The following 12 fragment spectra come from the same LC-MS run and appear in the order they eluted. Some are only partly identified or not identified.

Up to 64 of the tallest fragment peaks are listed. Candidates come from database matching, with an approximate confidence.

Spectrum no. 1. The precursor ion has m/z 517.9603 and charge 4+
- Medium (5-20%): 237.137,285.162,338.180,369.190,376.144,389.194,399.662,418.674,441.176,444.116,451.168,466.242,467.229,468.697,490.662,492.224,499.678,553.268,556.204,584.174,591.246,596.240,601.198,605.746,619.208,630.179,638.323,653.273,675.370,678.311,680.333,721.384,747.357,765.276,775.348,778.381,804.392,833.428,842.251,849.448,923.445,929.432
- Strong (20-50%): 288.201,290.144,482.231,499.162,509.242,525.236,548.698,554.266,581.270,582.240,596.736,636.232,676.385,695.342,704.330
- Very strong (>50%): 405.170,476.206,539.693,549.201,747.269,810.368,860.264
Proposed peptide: VHTEC(+57.02)C(+57.02)HGD(-18.01)LLEC(+57.02)ADDR
Posterior probability: 0.55
Could also be: VHTE(-18.01)C(+57.02)C(+57.02)HGDLLEC(+57.02)ADDR, probability 0.20; VHT(-18.01)EC(+57.02)C(+57.02)HGDLLEC(+57.02)ADDR, probability 0.05; something else, probability 0.20
Too few site-determining ions to place the modification firmly.
What each peak is (first sequence): 237.137 b2; 290.144 y2; 338.180 b3; 405.170 y3; 467.229 b4; 476.206 y4; 539.693 b9^2; 596.240 b10^2; 619.208 y5-17; 636.232 y5; 747.269 y6-18; 765.276 y6

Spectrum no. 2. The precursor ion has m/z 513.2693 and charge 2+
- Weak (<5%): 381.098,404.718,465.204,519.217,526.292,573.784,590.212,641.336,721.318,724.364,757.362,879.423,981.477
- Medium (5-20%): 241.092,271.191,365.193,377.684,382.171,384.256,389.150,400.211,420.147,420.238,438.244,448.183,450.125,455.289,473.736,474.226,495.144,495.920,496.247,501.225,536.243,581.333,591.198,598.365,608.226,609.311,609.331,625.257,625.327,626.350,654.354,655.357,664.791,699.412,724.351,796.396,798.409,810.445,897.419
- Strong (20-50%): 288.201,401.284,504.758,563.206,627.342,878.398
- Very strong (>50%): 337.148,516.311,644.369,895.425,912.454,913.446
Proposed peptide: LD(-18.01)GNQDLIR
Posterior probability: 0.90
Bonds covered: 5 of 8
What each peak is: 288.201 y2; 382.171 b4; 384.256 y3-17; 401.284 y3; 504.758 precursor-17^2; 516.311 y4; 608.226 b6-17; 625.257 b6; 626.350 y5-18; 627.342 y5-17; 644.369 y5; 721.318 b7-17; 798.409 y7-17; 895.425 y8-17; 912.454 y8

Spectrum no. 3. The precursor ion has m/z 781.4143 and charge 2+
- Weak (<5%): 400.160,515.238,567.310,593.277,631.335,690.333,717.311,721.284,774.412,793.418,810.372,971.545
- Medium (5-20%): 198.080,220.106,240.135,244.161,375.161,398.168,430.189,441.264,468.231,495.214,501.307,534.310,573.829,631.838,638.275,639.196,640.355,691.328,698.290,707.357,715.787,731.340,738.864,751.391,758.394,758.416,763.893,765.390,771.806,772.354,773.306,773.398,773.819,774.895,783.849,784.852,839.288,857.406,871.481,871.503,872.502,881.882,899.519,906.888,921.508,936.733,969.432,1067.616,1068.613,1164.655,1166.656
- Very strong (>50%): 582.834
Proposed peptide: (-18.01)-EATNPPVIQEEKPK
Posterior probability: 0.35
Could also be: something else, probability 0.65
What each peak is: 244.161 y2; 398.168 b4; 495.214 b5; 501.307 y4; 534.310 y9^2; 567.310 internal PVIQE; 573.829 y10-18^2; 582.834 y10^2; 631.335 y11-17^2; 631.838 y11-17^2 isotope; 691.328 b7; 758.394 y6; 871.481 y7; 1067.616 y9; 1068.613 y9 isotope; 1164.655 y10

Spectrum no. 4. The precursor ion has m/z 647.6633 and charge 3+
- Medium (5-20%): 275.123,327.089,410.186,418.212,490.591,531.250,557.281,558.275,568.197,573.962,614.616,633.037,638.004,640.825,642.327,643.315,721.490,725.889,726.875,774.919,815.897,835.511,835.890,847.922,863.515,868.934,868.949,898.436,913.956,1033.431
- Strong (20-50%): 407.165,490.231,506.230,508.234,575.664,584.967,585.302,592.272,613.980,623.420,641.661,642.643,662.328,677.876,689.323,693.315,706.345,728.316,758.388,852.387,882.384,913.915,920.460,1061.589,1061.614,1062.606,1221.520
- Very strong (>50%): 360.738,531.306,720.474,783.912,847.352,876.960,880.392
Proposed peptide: TSWPDHGVPEDPHLLLK
Posterior probability: 0.99
Bonds covered: 9 of 16
What each peak is: 360.738 y6^2; 407.165 internal PDHG; 531.306 y9^2; 613.980 y16^3; 623.420 y5; 641.661 precursor-18^3; 677.876 y12^2; 689.323 internal PEDPHL; 720.474 y6; 726.875 y13-17^2; 728.316 b13^2; 774.919 y14-18^2; 783.912 y14^2; 835.511 y7; 876.960 y15^2; 880.392 b8; 920.460 y16^2; 1061.589 y9; 1221.520 b11

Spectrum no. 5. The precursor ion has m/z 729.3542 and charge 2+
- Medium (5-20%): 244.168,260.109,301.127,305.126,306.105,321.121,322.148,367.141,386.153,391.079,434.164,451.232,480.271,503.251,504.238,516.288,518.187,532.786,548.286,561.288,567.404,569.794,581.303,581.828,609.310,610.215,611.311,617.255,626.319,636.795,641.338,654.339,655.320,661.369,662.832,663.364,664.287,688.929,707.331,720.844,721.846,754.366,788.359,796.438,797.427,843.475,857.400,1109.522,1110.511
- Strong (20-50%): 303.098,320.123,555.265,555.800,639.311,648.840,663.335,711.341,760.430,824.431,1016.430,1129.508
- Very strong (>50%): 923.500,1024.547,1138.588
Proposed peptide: YPIEHGIITNWD
Posterior probability: 0.45
Could also be: something else, probability 0.55
What each peak is: 320.123 y2; 434.164 y3; 503.251 b4; 518.187 y4-17; 561.288 b10-17^2; 569.794 b10^2; 639.311 y11-17^2; 662.832 b11^2; 663.335 b11^2 isotope; 720.844 precursor-17^2; 923.500 b8; 1024.547 b9; 1138.588 b10

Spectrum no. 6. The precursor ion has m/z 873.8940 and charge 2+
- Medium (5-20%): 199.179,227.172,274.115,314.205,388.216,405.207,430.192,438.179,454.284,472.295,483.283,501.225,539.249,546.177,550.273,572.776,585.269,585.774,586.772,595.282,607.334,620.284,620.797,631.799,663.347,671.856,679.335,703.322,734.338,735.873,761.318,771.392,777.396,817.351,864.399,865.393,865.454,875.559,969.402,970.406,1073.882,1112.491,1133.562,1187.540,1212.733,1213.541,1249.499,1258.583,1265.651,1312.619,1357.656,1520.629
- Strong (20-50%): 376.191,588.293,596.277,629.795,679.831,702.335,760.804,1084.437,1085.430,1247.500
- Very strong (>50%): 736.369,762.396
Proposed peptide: LISWYDN(-17.03)EFGYSNR
Posterior probability: 0.70
Could also be: something else, probability 0.30
What each peak is: 199.179 a2; 227.172 b2; 314.205 b3; 376.191 y3; 539.249 y4; 596.277 y5; 663.347 b5; 760.804 y12^2; 817.351 y13^2; 865.393 precursor-17^2; 969.402 y8; 970.406 y8 isotope; 1084.437 y9; 1247.500 y10; 1520.629 y12

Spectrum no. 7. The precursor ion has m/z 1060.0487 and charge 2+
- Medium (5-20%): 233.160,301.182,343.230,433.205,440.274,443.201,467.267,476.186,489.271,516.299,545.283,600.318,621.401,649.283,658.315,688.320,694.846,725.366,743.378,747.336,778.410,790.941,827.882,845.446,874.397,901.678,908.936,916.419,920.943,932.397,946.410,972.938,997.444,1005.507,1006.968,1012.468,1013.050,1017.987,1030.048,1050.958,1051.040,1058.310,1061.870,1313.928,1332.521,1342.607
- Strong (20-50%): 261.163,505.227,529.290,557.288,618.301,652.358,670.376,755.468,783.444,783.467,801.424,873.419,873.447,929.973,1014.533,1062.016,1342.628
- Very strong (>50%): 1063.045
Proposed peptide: unidentified

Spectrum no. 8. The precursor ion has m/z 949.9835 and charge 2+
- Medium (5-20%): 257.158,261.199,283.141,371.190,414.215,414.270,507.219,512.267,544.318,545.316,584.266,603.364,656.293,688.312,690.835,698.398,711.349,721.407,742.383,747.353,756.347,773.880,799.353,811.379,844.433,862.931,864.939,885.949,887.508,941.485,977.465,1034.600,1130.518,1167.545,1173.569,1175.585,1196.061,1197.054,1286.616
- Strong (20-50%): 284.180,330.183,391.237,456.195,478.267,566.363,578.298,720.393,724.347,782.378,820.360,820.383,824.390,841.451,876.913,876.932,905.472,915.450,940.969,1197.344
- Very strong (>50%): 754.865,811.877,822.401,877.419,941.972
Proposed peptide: AGKPVIC(+57.02)ATQMLESMIK with a sodium ion in place of a proton (+21.982 Da); the site is not settled
Posterior probability: 0.90
What each peak is: 257.158 b3; 391.237 y3; 478.267 y4; 566.363 b6; 711.349 b13^2; 742.383 y6; 754.865 b14^2; 811.379 b15-18^2; 811.877 b15-17^2; 820.383 b15^2; 876.932 b16^2; 877.419 y15-17^2; 885.949 y15^2; 905.472 y16-18^2; 940.969 precursor-18^2; 1173.569 y10

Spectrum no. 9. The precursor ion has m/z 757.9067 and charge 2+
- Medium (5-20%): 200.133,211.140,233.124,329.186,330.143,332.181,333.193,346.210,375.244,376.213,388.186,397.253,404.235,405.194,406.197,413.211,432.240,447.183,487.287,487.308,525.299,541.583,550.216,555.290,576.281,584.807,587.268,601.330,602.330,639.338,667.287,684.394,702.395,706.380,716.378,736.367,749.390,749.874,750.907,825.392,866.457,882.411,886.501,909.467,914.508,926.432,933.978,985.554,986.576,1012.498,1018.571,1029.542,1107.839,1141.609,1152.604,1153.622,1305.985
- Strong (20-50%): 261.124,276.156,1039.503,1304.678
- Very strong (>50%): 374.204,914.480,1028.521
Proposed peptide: (+26.02)-LAYINPDLALEEK
Posterior probability: 0.85
Could also be: something else, probability 0.15
Bonds covered: 7 of 12
What each peak is: 211.140 b2; 276.156 y2; 346.210 a3; 374.204 b3; 405.194 y3; 487.287 b4; 601.330 b5; 684.394 y6-18; 702.395 y6; 749.390 precursor-17^2; 909.467 b8-17; 914.480 y8; 1028.521 y9; 1141.609 y10; 1304.678 y11

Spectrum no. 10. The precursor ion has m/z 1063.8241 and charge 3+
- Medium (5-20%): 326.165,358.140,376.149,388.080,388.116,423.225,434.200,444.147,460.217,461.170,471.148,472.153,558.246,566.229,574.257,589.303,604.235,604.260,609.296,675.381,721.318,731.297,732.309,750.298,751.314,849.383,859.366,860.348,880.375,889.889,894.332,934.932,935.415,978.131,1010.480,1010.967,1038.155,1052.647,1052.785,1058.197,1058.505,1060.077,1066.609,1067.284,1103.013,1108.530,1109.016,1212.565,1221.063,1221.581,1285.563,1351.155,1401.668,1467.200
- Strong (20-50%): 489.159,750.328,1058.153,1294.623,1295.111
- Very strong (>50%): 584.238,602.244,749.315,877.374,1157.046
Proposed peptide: no peptide assigned

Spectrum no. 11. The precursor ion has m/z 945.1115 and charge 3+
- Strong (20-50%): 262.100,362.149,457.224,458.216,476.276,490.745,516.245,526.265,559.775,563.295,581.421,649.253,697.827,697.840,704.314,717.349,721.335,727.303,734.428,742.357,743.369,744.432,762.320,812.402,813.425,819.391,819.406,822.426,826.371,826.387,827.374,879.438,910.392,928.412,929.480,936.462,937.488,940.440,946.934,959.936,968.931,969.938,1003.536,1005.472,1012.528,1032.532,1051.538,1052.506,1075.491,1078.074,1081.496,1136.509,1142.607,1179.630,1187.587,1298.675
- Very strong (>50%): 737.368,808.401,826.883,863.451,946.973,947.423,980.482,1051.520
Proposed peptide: unassigned

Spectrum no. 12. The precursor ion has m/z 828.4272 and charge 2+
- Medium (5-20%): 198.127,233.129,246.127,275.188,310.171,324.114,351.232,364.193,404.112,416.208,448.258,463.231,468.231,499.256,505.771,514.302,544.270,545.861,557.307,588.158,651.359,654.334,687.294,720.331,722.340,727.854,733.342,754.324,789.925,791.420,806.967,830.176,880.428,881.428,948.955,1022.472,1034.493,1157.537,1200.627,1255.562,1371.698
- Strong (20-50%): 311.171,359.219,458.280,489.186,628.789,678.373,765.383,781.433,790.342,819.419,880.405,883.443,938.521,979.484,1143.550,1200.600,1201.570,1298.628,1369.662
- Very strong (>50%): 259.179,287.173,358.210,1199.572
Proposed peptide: (+26.02)-FIAVGYVDDTQFVR
Posterior probability: 0.85
Could also be: something else, probability 0.15
Bonds covered: 7 of 13
What each peak is: 259.179 a2; 287.173 b2; 358.210 b3; 514.302 b5; 765.383 y6; 819.419 precursor-18^2; 880.405 y7; 979.484 y8; 1199.572 y10; 1298.628 y11; 1369.662 y12

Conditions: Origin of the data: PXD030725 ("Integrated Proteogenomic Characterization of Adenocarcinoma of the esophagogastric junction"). Taxon: Homo sapiens. The protein sample was treated with trypsin for digestion. Tandem mass spectra were obtained on autoflex.